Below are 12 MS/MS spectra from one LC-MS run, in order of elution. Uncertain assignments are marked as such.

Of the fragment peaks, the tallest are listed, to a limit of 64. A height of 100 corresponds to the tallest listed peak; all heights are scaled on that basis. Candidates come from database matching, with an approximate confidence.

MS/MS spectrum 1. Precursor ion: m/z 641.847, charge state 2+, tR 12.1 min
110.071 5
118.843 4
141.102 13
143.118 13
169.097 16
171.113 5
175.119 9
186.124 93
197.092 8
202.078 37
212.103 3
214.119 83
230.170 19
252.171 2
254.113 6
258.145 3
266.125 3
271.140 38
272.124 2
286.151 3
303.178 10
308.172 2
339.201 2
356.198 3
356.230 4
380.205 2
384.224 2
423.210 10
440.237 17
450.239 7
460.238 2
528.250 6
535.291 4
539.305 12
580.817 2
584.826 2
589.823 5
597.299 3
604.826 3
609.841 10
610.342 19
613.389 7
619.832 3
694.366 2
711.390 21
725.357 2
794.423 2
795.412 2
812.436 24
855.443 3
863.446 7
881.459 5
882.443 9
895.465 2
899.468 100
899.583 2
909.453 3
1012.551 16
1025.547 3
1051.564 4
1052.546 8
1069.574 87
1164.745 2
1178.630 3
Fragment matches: 175.119 y1 +R, 303.178 y2 +Q, 440.237 y3 +H, 539.305 y4 +V, 610.342 y5 +A, 711.390 y6 +T, 356.198 y6++, 812.436 y7 +T, 899.468 y8 +S, 450.239 y8++, 1012.551 y9 +I, 1069.574 y10 +G, 535.291 y10++, 584.826 y11++ +V, 214.119 b2 +NV, 271.140 b3 +G, 384.224 b4 +I, 286.151 y2-NH3, 423.210 y3-NH3, 694.366 y6-NH3, 794.423 y7-H2O, 795.412 y7-NH3, 881.459 y8-H2O, 882.443 y8-NH3, 1051.564 y10-H2O, 1052.546 y10-NH3, 197.092 b2-NH3, 254.113 b3-NH3, 186.124 a2, 356.230 a4, 143.118 int(GI-CO), 171.113 int(GI), 258.145 int(GIS), 266.125 int(HQ), 308.172 int(AVH), 110.071 imm H
Call: NVGISTTAVHQR
Conf.: 99%
Lower-ranked matches: -
Elemental formula: C53H91N19O18 | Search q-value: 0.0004 | Order not shown by the fragments: none

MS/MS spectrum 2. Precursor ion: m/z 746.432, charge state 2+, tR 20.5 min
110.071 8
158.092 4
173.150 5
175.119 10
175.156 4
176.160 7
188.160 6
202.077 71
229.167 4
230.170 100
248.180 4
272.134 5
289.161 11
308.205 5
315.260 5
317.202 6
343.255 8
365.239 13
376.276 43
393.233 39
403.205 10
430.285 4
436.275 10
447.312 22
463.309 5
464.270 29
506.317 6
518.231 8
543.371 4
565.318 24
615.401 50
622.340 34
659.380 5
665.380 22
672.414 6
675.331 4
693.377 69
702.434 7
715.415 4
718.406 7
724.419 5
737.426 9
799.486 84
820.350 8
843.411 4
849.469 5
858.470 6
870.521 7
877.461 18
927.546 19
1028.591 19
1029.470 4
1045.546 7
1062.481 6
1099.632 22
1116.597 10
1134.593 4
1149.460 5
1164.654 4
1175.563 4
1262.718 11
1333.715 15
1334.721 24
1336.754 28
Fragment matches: 376.276 y1 +K(+229.16), 447.312 y2 +A, 615.401 y4 +PA, 702.434 y5 +S, 799.486 y6 +P, 870.521 y7 +A, 927.546 y8 +G, 1028.591 y9 +T, 1099.632 y10 +A, 393.233 b1 +(+229.16)-Y, 464.270 b2 +A, 565.318 b3 +T, 622.340 b4 +G, 693.377 b5 +A, 877.461 b7 +PS, 1045.546 b9 +PA, 1116.597 b10 +A, 430.285 y2-NH3, 365.239 a1, 436.275 a2, 665.380 a5, 849.469 a7, 737.426 precursor-H2O++, 230.170 tag ion
Call: (+229.16)-YATGAPSPAAK(+229.16)
Conf.: 99%
Lower-ranked matches: -
Elemental formula: C62[13C]8H112N14[15N]2O19 | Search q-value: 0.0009 | Order not shown by the fragments: P8-A9

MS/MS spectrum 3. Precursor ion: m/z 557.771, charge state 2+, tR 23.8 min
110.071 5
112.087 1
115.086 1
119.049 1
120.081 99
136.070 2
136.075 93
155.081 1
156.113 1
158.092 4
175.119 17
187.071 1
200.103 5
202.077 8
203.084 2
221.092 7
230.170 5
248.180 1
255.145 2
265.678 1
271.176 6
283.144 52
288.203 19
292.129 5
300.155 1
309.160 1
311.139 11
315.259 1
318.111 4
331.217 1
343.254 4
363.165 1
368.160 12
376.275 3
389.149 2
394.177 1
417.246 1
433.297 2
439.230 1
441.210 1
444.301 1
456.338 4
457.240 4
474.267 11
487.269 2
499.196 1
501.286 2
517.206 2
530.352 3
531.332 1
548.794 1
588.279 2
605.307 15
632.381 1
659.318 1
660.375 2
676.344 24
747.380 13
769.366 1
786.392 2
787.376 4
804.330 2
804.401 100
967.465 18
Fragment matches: 175.119 y1 +R, 288.203 y2 +I, 417.246 y3 +E, 474.267 y4 +G, 605.307 y5 +M, 676.344 y6 +A, 747.380 y7 +A, 804.401 y8 +G, 967.465 y9 +Y, 311.139 b2 +FY, 368.160 b3 +G, 158.092 y1-NH3, 271.176 y2-NH3, 457.240 y4-NH3, 588.279 y5-NH3, 659.318 y6-NH3, 786.392 y8-H2O, 787.376 y8-NH3, 283.144 a2, 187.071 int(GE), 200.103 int(GAA), 203.084 int(AM), 221.092 int(YG), 292.129 int(YGA), 300.155 int(GEI), 318.111 int(MGE), 363.165 int(YGAA), 389.149 int(AMGE), 112.087 imm R-NH3, 120.081 imm F, 136.075 imm Y
Call: FYGAAMGEIR
Conf.: 99%
Lower-ranked matches: -
Elemental formula: C50H75N13O14S | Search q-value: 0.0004 | Order not shown by the fragments: none

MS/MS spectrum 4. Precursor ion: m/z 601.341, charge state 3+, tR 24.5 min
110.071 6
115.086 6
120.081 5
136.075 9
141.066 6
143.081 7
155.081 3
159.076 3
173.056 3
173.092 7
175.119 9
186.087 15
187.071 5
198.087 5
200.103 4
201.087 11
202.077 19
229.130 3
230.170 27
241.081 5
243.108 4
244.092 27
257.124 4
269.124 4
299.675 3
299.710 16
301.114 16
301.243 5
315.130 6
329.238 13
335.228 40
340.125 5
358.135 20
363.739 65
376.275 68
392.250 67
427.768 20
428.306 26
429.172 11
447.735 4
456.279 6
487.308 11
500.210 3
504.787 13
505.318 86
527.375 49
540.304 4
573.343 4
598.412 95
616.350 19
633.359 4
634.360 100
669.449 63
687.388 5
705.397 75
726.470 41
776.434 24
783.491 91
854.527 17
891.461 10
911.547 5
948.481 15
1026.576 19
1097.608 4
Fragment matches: 376.275 y1 +K(+229.16), 505.318 y2 +E, 634.360 y3 +E, 705.397 y4 +A, 776.434 y5 +A, 891.461 y6 +D, 948.481 y7 +G, 329.238 b1 +(+229.16)-V, 428.306 b2 +V, 527.375 b3 +V, 598.412 b4 +A, 669.449 b5 +A, 726.470 b6 +G, 783.491 b7 +G, 854.527 b8 +A, 911.547 b9 +G, 1026.576 b10 +D, 1097.608 b11 +A, 487.308 y2-H2O, 616.350 y3-H2O, 687.388 y4-H2O, 301.243 a1, 115.086 int(AA-CO), 143.081 int(AA), 159.076 int(DA-CO), 173.056 int(GD), 173.092 int(AE-CO), 186.087 int(AGG), 187.071 int(DA), 200.103 int(AAG), 201.087 int(AE), 243.108 int(GGAG), 244.092 int(AGD), 257.124 int(AAGG), 301.114 int(GAGD), 315.130 int(AGDA), 230.170 tag ion
Call: (+229.16)-VVVAAGGAGDAAEEK(+229.16)
Conf.: 99%
Lower-ranked matches: -
Elemental formula: C72[13C]8H134N18[15N]2O26 | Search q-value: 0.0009 | Order not shown by the fragments: none

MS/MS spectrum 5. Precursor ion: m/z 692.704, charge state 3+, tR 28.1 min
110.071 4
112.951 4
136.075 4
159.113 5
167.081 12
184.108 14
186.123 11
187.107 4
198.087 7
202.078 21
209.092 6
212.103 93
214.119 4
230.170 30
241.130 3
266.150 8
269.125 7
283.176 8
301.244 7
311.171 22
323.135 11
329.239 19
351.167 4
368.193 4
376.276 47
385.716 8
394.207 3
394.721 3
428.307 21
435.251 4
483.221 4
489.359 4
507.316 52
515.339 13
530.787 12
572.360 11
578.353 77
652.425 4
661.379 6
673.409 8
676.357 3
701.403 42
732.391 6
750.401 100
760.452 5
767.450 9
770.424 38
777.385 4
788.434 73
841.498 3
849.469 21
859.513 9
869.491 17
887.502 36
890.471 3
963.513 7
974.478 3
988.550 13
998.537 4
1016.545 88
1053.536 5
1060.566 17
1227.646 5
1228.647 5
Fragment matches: 376.276 y1 +K(+229.16), 507.316 y2 +M, 578.353 y3 +A, 750.401 y5 +GN(+0.98), 849.469 y6 +V, 963.513 y7 +N, 1060.566 y8 +P, 530.787 y8++, 329.239 b1 +(+229.16)-V, 428.307 b2 +V, 515.339 b3 +S, 572.360 b4 +G, 701.403 b5 +E, 788.434 b6 +S, 887.502 b7 +V, 1016.545 b8 +E, 1227.646 b10 +PN, 676.357 y4-NH3, 770.424 b6-H2O, 869.491 b7-H2O, 998.537 b8-H2O, 301.244 a1, 673.409 a5, 859.513 a7, 988.550 a8, 159.113 int(VS-CO), 184.108 int(PN-CO), 186.123 int(NV-CO), 187.107 int(VS), 212.103 int(PN), 214.119 int(NV), 311.171 int(PNV), 368.193 int(PNVG), 483.221 int(PNVGN(+0.98)), 230.170 tag ion, 1228.647 b10 13C
Call: (+229.16)-VVSGESVEPNVGN(+0.98)AMK(+229.16)
Conf.: 99%
Lower-ranked matches: -
Elemental formula: C83[13C]8H152N20[15N]2O30S | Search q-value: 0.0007 | Order not shown by the fragments: G12-N13

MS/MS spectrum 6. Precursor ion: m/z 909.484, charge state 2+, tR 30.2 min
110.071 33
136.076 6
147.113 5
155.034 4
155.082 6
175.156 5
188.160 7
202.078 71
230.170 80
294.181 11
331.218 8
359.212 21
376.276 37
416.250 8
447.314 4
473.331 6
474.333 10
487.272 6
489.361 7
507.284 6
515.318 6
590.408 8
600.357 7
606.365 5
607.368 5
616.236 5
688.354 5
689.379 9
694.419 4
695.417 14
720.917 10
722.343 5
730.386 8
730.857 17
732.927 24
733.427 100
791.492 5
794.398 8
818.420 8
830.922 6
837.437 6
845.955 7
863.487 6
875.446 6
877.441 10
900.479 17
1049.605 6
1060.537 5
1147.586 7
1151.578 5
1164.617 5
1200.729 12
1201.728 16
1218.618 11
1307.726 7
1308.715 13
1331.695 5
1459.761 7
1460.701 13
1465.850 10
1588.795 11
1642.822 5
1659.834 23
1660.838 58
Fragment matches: 376.276 y1 +K(+229.16), 818.420 y4 +E(+21.98)YQ, 1060.537 y6 +IE, 1147.586 y7 +S, 1218.618 y8 +A, 1331.695 y9 +L, 1459.761 y10 +Q, 730.386 y10++, 359.212 b1 +(+229.16)-E, 487.272 b2 +Q, 600.357 b3 +L, 1151.578 b8, 331.218 a1, 900.479 precursor-H2O++, 136.076 imm Y, 230.170 tag ion
Call: (+229.16)-EQLASIEEYQK(+229.16) with a sodium ion in place of a proton (+21.982 Da) (unlocalised)
Conf.: 90%
Lower-ranked matches: -

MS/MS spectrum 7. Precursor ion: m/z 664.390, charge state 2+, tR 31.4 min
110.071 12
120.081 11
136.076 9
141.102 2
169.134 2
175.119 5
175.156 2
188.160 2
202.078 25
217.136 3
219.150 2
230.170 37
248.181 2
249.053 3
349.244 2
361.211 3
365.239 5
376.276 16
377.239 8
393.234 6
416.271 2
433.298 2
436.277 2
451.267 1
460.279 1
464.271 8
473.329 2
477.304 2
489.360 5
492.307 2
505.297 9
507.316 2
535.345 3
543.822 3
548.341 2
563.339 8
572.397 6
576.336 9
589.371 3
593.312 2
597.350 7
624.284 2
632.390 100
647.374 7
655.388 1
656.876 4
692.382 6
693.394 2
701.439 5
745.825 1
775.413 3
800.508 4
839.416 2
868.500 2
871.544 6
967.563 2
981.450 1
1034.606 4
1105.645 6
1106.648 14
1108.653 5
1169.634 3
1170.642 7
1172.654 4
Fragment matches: 376.276 y1 +K(+229.16), 489.360 y2 +L, 393.234 b1 +(+229.16)-Y, 464.271 b2 +A, 563.339 b3 +V, 692.382 b4 +E, 839.416 b5 +M(+15.99), 572.397 y3-CH4SO, 701.439 y4-CH4SO, 800.508 y5-CH4SO, 871.544 y6-CH4SO, 365.239 a1, 436.277 a2, 535.345 a3, 632.390 precursor-CH4SO++, 655.388 precursor-H2O++, 136.076 imm Y, 230.170 tag ion
Call: (+229.16)-YAVEM(+15.99)LK(+229.16)
Conf.: 85%
Lower-ranked matches: -
Elemental formula: C55[13C]8H104N10[15N]2O16S | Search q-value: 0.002 | Order not shown by the fragments: none

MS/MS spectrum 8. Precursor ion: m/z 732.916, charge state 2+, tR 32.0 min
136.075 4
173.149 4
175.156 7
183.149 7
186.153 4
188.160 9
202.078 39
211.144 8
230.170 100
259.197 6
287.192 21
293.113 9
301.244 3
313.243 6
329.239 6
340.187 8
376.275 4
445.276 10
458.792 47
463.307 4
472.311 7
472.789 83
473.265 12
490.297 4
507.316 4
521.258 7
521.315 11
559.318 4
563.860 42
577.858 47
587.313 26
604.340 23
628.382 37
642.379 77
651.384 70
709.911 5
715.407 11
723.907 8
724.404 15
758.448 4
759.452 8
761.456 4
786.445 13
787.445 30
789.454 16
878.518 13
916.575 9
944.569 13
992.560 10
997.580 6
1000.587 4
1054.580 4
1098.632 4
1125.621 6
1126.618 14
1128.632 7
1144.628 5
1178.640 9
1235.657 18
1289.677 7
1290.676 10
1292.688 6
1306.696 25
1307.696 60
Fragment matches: 521.258 y4, 878.518 y5 +K(+229.16), 992.560 y6 +N, 1178.640 y7 +W, 287.192 b1 +(+229.16)-G, 587.313 b3 +WN, 944.569 b4 +K(+229.16), 472.789 b4++, 521.315 b5++ +P, 577.858 b6++ +L, 642.379 b7++ +E, 293.113 y2-H2O, 259.197 a1, 445.276 a2, 559.318 a3, 916.575 a4, 723.907 precursor-H2O++, 724.404 precursor-NH3++, 340.187 int(PLE), 136.075 imm Y, 230.170 tag ion
Call: (+229.16)-GWNK(+229.16)PLEY
Conf.: 99%
Lower-ranked matches: -
Elemental formula: C64[13C]8H107N13[15N]2O17 | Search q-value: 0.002 | Order not shown by the fragments: none

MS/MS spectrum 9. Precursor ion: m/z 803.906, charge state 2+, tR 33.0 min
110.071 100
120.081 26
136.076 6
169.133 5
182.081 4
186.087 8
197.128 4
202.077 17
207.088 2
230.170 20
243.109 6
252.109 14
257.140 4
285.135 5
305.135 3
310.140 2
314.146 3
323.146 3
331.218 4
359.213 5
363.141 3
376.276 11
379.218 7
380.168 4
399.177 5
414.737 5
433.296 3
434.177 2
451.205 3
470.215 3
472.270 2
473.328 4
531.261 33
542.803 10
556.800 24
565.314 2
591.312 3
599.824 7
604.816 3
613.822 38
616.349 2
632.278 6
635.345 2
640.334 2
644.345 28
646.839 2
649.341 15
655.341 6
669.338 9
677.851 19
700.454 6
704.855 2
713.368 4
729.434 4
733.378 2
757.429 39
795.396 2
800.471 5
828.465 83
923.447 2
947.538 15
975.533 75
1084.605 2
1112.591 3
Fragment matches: 182.081 y1 +Y, 310.140 y3 +GA, 632.278 y6 +HNA, 359.213 b1 +(+229.16)-E, 531.261 b3 +GD, 644.345 b4 +I, 757.429 b5 +L, 828.465 b6 +A, 975.533 b7 +F, 1112.591 b8 +H, 556.800 b8++, 613.822 b9++ +N, 649.341 b10++ +A, 677.851 b11++ +G, 713.368 b12++ +A, 604.816 b9-H2O++, 640.334 b10-H2O++, 669.338 b11-NH3++, 704.855 b12-NH3++, 331.218 a1, 616.349 a4, 729.434 a5, 800.471 a6, 947.538 a7, 1084.605 a8, 795.396 precursor-NH3++, 186.087 int(NA), 243.109 int(NAG), 252.109 int(HN), 257.140 int(FH-CO), 285.135 int(FH), 314.146 int(NAGA), 323.146 int(HNA), 380.168 int(HNAG), 399.177 int(FHN), 470.215 int(AFHN), 110.071 imm H, 120.081 imm F, 136.076 imm Y, 230.170 tag ion
Call: (+229.16)-EGDILAFHNAGAY
Conf.: 99%
Lower-ranked matches: -
Elemental formula: C70[13C]4H108N17[15N]O22 | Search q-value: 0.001 | Order not shown by the fragments: G2-D3

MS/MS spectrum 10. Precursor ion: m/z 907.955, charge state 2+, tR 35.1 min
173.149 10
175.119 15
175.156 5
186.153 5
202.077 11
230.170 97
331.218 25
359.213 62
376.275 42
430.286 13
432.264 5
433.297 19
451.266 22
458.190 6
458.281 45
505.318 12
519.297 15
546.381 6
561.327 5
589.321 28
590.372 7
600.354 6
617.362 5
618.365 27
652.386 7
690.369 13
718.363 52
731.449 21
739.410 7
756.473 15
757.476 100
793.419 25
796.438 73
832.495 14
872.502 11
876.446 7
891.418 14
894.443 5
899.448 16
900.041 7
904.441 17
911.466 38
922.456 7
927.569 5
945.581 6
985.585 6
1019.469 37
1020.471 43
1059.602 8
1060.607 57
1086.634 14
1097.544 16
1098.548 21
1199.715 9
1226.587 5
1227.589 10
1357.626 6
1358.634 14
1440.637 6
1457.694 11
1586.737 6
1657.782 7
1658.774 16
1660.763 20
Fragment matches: 376.275 y1 +K(+229.16), 505.318 y2 +E, 652.386 y3 +F, 739.410 y4 +S, 796.438 y5 +G, 911.466 y6 +N(+0.98), 1097.544 y7 +W, 1226.587 y8 +E, 1357.626 y9 +M, 359.213 b1 +(+229.16)-E, 458.281 b2 +V, 589.321 b3 +M, 718.363 b4 +E, 904.441 b5 +W, 1019.469 b6 +N(+0.98), 894.443 y6-NH3, 331.218 a1, 430.286 a2, 561.327 a3, 690.369 a4, 876.446 a5, 899.448 precursor-NH3++, 230.170 tag ion, 1020.471 b6 13C, 1098.548 y7 13C
Call: (+229.16)-EVMEWN(+0.98)GSFEK(+229.16)
Conf.: 99%
Lower-ranked matches: -
Elemental formula: C76[13C]8H125N15[15N]2O25S | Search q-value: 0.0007 | Order not shown by the fragments: none

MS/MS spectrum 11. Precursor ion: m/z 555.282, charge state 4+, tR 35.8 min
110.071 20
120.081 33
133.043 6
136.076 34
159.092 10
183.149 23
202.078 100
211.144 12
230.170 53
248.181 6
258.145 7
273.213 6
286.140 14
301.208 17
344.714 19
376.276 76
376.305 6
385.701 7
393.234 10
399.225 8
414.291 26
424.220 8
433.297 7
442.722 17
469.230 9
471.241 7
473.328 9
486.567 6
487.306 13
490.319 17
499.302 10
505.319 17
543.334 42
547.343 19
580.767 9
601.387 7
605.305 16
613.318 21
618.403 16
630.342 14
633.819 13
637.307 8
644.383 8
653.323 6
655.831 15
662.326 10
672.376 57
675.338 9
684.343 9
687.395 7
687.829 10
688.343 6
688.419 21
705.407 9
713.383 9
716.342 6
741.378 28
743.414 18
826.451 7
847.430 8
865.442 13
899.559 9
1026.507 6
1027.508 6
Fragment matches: 376.276 y1 +K(+229.16), 505.319 y2 +E, 618.403 y3 +L, 580.767 y7++, 637.307 y8++ +L, 687.829 y9++ +T, 301.208 b1 +(+229.16)-A, 414.291 b2 +I, 543.334 b3 +E, 672.376 b4 +E, 743.414 b5 +A, 487.306 y2-H2O, 605.305 y8-CH4SO++, 655.831 y9-CH4SO++, 826.451 b6-H2O, 273.213 a1, 644.383 a4, 230.170 tag ion
Call: (+229.16)-AIEEATTLEM(+15.99)PMLEK(+229.16) and a calcium ion in place of two protons (+37.947 Da), position not fixed by the fragments
Conf.: 45%
Lower-ranked matches: (+229.16)-AIEEATTLEMPM(+15.99)LEK(+229.16), carrying a calcium ion in place of two protons (+37.947 Da) at an undetermined site (confidence 45%)
The peaks do not settle the modification site.

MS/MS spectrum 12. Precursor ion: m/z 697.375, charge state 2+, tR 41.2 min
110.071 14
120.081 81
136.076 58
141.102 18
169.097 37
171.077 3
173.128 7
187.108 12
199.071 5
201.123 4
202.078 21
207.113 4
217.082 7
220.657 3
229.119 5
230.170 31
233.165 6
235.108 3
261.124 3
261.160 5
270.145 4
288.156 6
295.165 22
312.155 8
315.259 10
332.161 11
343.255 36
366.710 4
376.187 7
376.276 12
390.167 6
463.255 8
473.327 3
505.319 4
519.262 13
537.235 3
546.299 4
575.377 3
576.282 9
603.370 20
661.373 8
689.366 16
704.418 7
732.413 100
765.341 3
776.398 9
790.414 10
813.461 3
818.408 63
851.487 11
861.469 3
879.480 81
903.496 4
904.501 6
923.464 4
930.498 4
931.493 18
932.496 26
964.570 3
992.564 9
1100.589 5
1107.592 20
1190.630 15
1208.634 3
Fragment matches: 295.165 y2 +YL, 463.255 y4 +PA, 519.262 b3 +(+229.16)-SSD, 576.282 b4 +G, 689.366 b5 +L, 818.408 b6 +E, 931.493 b7 +I, 661.373 a5, 790.414 a6, 903.496 a7, 332.161 int(PAY), 136.076 imm Y, 230.170 tag ion
Call: (+229.16)-SSDGLEIPAYL
Conf.: 99%
Lower-ranked matches: -
Elemental formula: C60[13C]4H101N12[15N]O21 | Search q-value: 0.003 | Order not shown by the fragments: S1-D3, P8-A9, Y10-L11

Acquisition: The sample was sourced from Chryseobacterium sp. P567. Recorded for this sample: strain: WX1; material: cells; time: 24 h; medium: doxycycline degradation medium. Cleavage enzyme: trypsin. Mass spectrometer: Orbitrap Exploris 480. Fragmentation method: HCD.